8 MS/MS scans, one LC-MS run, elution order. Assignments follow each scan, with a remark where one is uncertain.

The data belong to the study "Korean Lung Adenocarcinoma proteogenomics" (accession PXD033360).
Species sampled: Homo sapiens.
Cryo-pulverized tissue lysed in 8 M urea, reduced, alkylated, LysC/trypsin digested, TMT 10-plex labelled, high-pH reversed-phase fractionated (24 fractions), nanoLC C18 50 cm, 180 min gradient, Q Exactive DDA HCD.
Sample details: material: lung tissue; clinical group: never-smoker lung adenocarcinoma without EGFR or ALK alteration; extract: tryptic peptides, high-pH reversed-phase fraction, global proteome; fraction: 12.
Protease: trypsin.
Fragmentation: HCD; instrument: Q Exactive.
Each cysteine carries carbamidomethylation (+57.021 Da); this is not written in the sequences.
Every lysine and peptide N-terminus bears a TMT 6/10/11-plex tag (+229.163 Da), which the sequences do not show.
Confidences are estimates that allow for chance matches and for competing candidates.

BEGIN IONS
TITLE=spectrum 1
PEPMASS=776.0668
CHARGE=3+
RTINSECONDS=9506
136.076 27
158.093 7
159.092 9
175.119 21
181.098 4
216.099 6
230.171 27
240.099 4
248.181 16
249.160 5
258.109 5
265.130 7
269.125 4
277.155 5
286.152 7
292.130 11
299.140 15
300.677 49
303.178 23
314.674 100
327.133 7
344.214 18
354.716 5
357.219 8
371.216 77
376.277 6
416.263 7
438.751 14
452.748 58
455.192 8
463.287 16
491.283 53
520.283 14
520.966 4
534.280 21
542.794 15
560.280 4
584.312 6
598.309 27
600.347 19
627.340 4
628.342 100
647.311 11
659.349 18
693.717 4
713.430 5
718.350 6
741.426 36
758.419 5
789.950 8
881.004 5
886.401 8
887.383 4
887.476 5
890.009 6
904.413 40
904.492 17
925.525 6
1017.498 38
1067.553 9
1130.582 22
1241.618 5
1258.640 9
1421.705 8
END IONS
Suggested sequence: NFHIYYQLLEGASQEQR via the M+1 peak - firm
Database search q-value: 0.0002
Species: Homo sapiens
Measured neutral mass: 2325.179 Da (M+1 peak)
Fragment ions: y1 = 175.119 | y2 = 303.178 | y4 = 560.280 | y5 = 647.311 | y6 = 718.350 | y8 = 904.413 | y9 = 1017.498 | y10 = 1130.582 | y11 = 1258.640 | y12 = 1421.705 | b1 = 344.214 | b2 = 491.283 | b3 = 628.342 | b3^2+ = 314.674 | b4 = 741.426 | b4^2+ = 371.216 | b5 = 904.492 | b5^2+ = 452.748 | b6 = 1067.553 | b6^2+ = 534.280 | b7^2+ = 598.309 | y1-NH3 = 158.093 | y2-NH3 = 286.152 | y8-H2O = 886.401 | y8-NH3 = 887.383 | y11-NH3 = 1241.618 | a2 = 463.287 | a3 = 600.347 | a4 = 713.430 | int SQ = 216.099 | int QE-H2O = 240.099 | int IY-CO = 249.160 | int QE = 258.109 | int IY = 277.155 | int YQ = 292.130 | int YY-CO = 299.140 | int YY = 327.133 | int YYQ = 455.192 | imm. Y = 136.076 | intact tag = 230.171

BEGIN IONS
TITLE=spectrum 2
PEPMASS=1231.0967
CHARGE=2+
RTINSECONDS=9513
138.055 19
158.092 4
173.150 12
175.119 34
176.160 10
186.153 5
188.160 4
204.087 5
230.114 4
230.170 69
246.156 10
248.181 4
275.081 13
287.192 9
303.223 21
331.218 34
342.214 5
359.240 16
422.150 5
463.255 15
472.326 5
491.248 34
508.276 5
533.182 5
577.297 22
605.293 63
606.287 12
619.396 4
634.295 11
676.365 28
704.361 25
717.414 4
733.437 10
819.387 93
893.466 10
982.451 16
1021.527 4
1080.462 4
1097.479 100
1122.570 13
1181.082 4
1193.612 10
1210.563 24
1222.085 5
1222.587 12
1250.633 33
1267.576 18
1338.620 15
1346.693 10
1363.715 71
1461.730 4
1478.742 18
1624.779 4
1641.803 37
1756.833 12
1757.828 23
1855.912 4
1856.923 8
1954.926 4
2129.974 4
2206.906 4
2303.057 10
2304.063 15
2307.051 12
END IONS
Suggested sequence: TCNVDYDIGATQCNFILAR via the M+1 peak - firm
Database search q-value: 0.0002
Species: Homo sapiens
Measured neutral mass: 2460.179 Da (M+1 peak)
Fragment ions: y1 = 175.119 | y2 = 246.156 | y3 = 359.240 | y4 = 472.326 | y5 = 619.396 | y6 = 733.437 | y7 = 893.466 | y8 = 1021.527 | y9 = 1122.570 | y10 = 1193.612 | y11 = 1250.633 | y12 = 1363.715 | y13 = 1478.742 | y14 = 1641.803 | y15 = 1756.833 | y16 = 1855.912 | y18 = 2129.974 | b1 = 331.218 | b2 = 491.248 | b3 = 605.293 | b4 = 704.361 | b5 = 819.387 | b6 = 982.451 | b7 = 1097.479 | b8 = 1210.563 | b9 = 1267.576 | b10 = 1338.620 | y1-NH3 = 158.092 | y3-NH3 = 342.214 | y12-NH3 = 1346.693 | y14-NH3 = 1624.779 | a1 = 303.223 | a2 = 463.255 | a3 = 577.297 | a4 = 676.365 | p-NH3^2+ = 1222.085 | int TQ = 230.114 | int CN = 275.081 | int CNF = 422.150 | intact tag = 230.170 | p-NH3^2+ iso1 = 1222.587 | y15 iso1 = 1757.828 | y16 iso1 = 1856.923

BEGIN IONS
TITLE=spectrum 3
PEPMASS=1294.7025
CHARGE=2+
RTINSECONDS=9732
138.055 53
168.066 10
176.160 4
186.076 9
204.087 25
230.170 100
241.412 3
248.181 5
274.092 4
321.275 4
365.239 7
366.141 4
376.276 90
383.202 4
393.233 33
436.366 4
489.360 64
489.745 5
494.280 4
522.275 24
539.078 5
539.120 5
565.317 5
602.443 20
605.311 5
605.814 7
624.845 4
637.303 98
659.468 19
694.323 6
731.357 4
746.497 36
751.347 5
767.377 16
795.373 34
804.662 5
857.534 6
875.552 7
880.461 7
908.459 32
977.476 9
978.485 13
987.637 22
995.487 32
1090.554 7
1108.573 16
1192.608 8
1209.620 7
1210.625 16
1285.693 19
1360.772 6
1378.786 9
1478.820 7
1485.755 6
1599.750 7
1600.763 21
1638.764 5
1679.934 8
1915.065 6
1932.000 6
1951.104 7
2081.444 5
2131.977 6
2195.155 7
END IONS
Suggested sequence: YEDGTLSLTSTSDLQSGIIK via the M+2 peak - firm
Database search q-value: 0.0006
Species: Homo sapiens
Measured neutral mass: 2587.390 Da (M+2 peak)
Fragment ions: y1 = 376.276 | y2 = 489.360 | y3 = 602.443 | y4 = 659.468 | y5 = 746.497 | y7 = 987.637 | y12 = 1478.820 | b1 = 393.233 | b2 = 522.275 | b3 = 637.303 | b4 = 694.323 | b5 = 795.373 | b6 = 908.459 | b7 = 995.487 | b8 = 1108.573 | b9 = 1209.620 | b13 = 1599.750 | y6-NH3 = 857.534 | b7-H2O = 977.476 | b8-H2O = 1090.554 | a1 = 365.239 | a2 = 494.280 | a5 = 767.377 | a6 = 880.461 | intact tag = 230.170 | b7-H2O iso1 = 978.485 | b9 iso1 = 1210.625 | b13 iso1 = 1600.763

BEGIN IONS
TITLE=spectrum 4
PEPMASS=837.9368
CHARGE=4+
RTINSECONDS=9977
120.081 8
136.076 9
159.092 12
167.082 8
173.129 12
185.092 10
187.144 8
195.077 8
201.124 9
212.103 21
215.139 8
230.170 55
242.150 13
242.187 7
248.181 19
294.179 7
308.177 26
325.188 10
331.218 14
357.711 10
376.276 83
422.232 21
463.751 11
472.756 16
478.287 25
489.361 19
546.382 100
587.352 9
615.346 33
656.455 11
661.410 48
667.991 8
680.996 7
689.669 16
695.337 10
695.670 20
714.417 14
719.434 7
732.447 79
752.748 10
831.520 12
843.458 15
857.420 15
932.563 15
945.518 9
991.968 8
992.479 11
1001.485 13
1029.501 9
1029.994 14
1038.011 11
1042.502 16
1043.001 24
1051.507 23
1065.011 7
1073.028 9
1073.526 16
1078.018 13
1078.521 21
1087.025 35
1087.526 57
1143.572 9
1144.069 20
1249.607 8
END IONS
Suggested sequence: TFHVETPEEREEWTTAIQ[+0.9840]TVADGLK via the M+2 peak - tentative / TFHVETPEEREEWTTAIQTVADGLK via the M+3 peak - speculative
The 1 Da shift has two readings: isotope or deamidation.
Species: Homo sapiens
Measured neutral mass: 3347.718 Da (M+2 peak)
Fragment ions for the leading candidate: y1 = 376.276 | y2 = 489.361 | y3 = 546.382 | y4 = 661.410 | y5 = 732.447 | y6 = 831.520 | y7 = 932.563 | b1 = 331.218 | b2 = 478.287 | b3 = 615.346 | b3^2+ = 308.177 | b4 = 714.417 | b4^2+ = 357.711 | b5 = 843.458 | b5^2+ = 422.232 | b6^2+ = 472.756 | b12^2+ = 857.420 | b15^2+ = 1051.507 | b16^2+ = 1087.025 | b17^2+ = 1143.572 | b6-H2O^2+ = 463.751 | b15-H2O^2+ = 1042.502 | b15-NH3^2+ = 1043.001 | b16-H2O^2+ = 1078.018 | b16-NH3^2+ = 1078.521 | b19-H2O^2+ = 1249.607 | a3 = 587.352 | int TV-CO = 173.129 | int TV = 201.124 | imm. F = 120.081 | imm. W = 159.092 | intact tag = 230.170 | b16^2+ iso1 = 1087.526 | b17^2+ iso1 = 1144.069

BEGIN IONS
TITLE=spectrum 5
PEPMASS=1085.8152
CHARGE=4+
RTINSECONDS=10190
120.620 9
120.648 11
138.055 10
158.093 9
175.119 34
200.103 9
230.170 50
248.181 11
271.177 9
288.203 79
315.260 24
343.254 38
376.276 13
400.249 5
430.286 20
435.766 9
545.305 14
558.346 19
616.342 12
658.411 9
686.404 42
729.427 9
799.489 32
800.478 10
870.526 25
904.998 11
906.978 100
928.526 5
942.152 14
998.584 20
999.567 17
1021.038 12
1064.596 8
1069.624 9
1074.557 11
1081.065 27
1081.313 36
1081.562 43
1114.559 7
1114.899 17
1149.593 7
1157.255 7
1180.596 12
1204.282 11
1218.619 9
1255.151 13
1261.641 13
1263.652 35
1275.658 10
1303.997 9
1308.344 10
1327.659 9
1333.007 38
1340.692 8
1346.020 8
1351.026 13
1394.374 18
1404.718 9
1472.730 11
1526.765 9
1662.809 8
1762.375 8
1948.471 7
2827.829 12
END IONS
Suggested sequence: LSQQLAQASQTEQELQRELDALRGQCQAQALAGAELR via the M+2 peak - firm
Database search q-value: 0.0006
Species: Homo sapiens
Measured neutral mass: 4339.232 Da (M+2 peak)
Fragment ions: y1 = 175.119 | y2 = 288.203 | y5 = 545.305 | y6 = 616.342 | y7 = 729.427 | y9 = 928.526 | y10 = 999.567 | y14 = 1472.730 | y17^2+ = 906.978 | y19^2+ = 1021.038 | y25^3+ = 942.152 | y32^3+ = 1180.596 | b1 = 343.254 | b2 = 430.286 | b3 = 558.346 | b4 = 686.404 | b5 = 799.489 | b6 = 870.526 | b7 = 998.584 | b8 = 1069.624 | b18^2+ = 1149.593 | b20^2+ = 1263.652 | b35^3+ = 1351.026 | y1-NH3 = 158.093 | y2-NH3 = 271.177 | y23-NH3^2+ = 1275.658 | b20-NH3^2+ = 1255.151 | a1 = 315.260 | a4 = 658.411 | p-NH3^4+ = 1081.065 | int AQ = 200.103 | intact tag = 230.170 | p-NH3^4+ iso1 = 1081.313 | p-NH3^4+ iso2 = 1081.562

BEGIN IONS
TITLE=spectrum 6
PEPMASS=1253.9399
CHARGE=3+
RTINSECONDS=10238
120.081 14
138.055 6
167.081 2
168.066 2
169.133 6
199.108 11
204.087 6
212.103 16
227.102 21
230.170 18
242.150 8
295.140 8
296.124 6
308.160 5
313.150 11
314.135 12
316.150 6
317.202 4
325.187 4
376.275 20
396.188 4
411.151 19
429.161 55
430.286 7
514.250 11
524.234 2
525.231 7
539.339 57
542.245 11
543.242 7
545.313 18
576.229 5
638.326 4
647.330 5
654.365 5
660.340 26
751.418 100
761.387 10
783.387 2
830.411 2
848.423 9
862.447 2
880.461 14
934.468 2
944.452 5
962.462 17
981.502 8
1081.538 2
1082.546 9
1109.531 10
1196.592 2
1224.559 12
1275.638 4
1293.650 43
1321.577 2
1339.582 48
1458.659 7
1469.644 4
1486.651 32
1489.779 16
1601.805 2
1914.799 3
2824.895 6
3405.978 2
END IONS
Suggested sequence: SIDDTSNFDDFPESDILQPVPNTTEPDYK via the M+2 peak - firm
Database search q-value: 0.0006
Species: Homo sapiens
Measured neutral mass: 3758.798 Da (M+2 peak)
Fragment ions: y1 = 376.275 | y2 = 539.339 | y3 = 654.365 | y4 = 751.418 | y5 = 880.461 | y6 = 981.502 | y7 = 1082.546 | y8 = 1196.592 | y9 = 1293.650 | y9^2+ = 647.330 | y11 = 1489.779 | b1 = 317.202 | b2 = 430.286 | b3 = 545.313 | b4 = 660.340 | b5 = 761.387 | b6 = 848.423 | b7 = 962.462 | b8 = 1109.531 | b9 = 1224.559 | b10 = 1339.582 | b11 = 1486.651 | b15 = 1914.799 | y5-H2O = 862.447 | y9-H2O = 1275.638 | y9-H2O^2+ = 638.326 | b6-H2O = 830.411 | b7-H2O = 944.452 | b10-H2O = 1321.577 | a7 = 934.468 | a8 = 1081.538 | a11 = 1458.659 | int PE-CO = 199.108 | int PN = 212.103 | int PE = 227.102 | int LQ = 242.150 | int PNT-H2O = 295.140 | int PES-H2O = 296.124 | int PNT = 313.150 | int PES = 314.135 | int SDI = 316.150 | int QPV = 325.187 | int PESD = 429.161 | int PESDI = 542.245 | int PNTTE = 543.242 | imm. F = 120.081 | intact tag = 230.170

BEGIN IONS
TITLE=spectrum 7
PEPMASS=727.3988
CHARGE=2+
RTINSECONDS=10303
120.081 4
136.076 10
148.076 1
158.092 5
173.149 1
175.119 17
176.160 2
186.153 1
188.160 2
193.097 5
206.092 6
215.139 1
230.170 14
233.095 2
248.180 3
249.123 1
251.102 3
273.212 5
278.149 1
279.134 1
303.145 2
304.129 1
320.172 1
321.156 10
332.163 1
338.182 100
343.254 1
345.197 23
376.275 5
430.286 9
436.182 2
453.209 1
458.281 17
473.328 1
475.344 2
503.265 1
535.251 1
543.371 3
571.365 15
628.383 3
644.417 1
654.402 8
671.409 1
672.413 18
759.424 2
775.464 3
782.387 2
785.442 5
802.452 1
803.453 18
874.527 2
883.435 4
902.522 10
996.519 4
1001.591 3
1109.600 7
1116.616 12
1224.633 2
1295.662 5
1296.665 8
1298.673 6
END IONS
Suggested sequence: DLLTMVVDYR - firm
Precursor error: -1.3 ppm
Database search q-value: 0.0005
Species: Homo sapiens
Measured neutral mass: 1452.783 Da
Fragment ions: y1 = 175.119 | y2 = 338.182 | y3 = 453.209 | y6 = 782.387 | y7 = 883.435 | y8 = 996.519 | y9 = 1109.600 | b1 = 345.197 | b2 = 458.281 | b3 = 571.365 | b4 = 672.413 | b5 = 803.453 | b6 = 902.522 | b7 = 1001.591 | b8 = 1116.616 | y1-NH3 = 158.092 | y2-H2O = 320.172 | y2-NH3 = 321.156 | y3-NH3 = 436.182 | y4-NH3 = 535.251 | b4-H2O = 654.402 | b5-H2O = 785.442 | a2 = 430.286 | a3 = 543.371 | a4 = 644.417 | a6 = 874.527 | int LT = 215.139 | int TM = 233.095 | int TMV = 332.163 | imm. Y = 136.076 | intact tag = 230.170

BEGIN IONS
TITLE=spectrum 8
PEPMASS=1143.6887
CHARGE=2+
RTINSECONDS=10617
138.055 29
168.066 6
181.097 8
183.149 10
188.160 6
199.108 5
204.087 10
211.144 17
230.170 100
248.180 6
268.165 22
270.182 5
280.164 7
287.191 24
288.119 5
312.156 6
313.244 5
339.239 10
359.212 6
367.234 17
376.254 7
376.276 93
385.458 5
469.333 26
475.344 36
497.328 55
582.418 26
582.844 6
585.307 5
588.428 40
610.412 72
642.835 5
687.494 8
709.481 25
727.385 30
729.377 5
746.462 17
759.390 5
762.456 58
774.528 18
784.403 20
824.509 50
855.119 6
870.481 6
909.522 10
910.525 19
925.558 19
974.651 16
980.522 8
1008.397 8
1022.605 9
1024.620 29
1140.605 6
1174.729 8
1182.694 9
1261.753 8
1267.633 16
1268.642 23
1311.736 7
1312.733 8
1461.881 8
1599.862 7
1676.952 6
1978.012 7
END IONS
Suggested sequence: GPLIVDTVSAESLSVLVK via the M+1 peak - firm
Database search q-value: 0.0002
Species: Homo sapiens
Measured neutral mass: 2285.363 Da (M+1 peak)
Fragment ions: y1 = 376.276 | y2 = 475.344 | y3 = 588.428 | y4 = 687.494 | y5 = 774.528 | y7 = 974.651 | y9 = 1174.729 | y10 = 1261.753 | y12 = 1461.881 | b1 = 287.191 | b3 = 497.328 | b4 = 610.412 | b5 = 709.481 | b6 = 824.509 | b7 = 925.558 | b8 = 1024.620 | b10 = 1182.694 | b11 = 1311.736 | a3 = 469.333 | a4 = 582.418 | int PL-CO = 183.149 | int PL = 211.144 | int SAE = 288.119 | intact tag = 230.170 | b11 iso1 = 1312.733